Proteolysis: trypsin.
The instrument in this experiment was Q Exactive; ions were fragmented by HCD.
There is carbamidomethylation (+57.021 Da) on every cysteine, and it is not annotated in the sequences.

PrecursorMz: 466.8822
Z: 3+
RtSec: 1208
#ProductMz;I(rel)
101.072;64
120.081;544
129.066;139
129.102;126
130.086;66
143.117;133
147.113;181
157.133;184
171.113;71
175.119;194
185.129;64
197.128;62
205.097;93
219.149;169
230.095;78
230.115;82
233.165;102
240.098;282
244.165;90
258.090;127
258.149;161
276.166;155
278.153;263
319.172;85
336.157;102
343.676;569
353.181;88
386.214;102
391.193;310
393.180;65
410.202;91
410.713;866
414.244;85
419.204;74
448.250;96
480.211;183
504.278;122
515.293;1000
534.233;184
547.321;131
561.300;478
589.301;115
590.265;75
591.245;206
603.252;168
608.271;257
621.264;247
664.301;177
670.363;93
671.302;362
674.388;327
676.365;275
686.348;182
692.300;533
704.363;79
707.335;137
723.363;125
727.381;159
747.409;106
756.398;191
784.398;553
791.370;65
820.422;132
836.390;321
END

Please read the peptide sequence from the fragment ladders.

Precursor: m/z 466.8822; charge: 3+; neutral mass: 1397.625 Da.

In the y series, reading runs from the C-terminus and begins at water plus a proton (19.018):
y1 147.113: +128.095 = K
y2 278.153: +131.040 = M
y3 393.180: +115.027 = D
y4 480.211: +87.031 = S
y5 608.271: +128.060 = Q
y6 707.335: +99.064 = V
From the last y ion to the whole peptide (MH+): 691.30 = an unread stretch

For the b series, read from the N-terminus and start from a proton (1.007):
b? 419.204: +418.197 = an unread stretch
b? 534.233: +115.029 = D
b? 621.264: +87.031 = S
b? 692.300: +71.036 = A
b? 791.370: +99.070 = V

Partial sequence: {418.197}DSAVQSDMK.

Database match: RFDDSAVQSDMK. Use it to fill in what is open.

The gap of 418.197 is RFD, calculated 418.196.
Total: 1397.625 Da calculated, 1397.625 Da from the precursor.

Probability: 99%
Fragment annotation: immonium Q at 101.072 | immonium F at 120.081 | y1-H2O at 129.102 | y1-NH3 at 130.086 | y1 at 147.113 | y2 at 278.153 | y3 at 393.180 | b3 at 419.204 | y4 at 480.211 | b4 at 534.233 | y5-H2O at 590.265 | y5-NH3 at 591.245 | b5-H2O at 603.252 | y5 at 608.271 | b5 at 621.264 | a6 at 664.301 | b6 at 692.300 | y6 at 707.335 | b7 at 791.370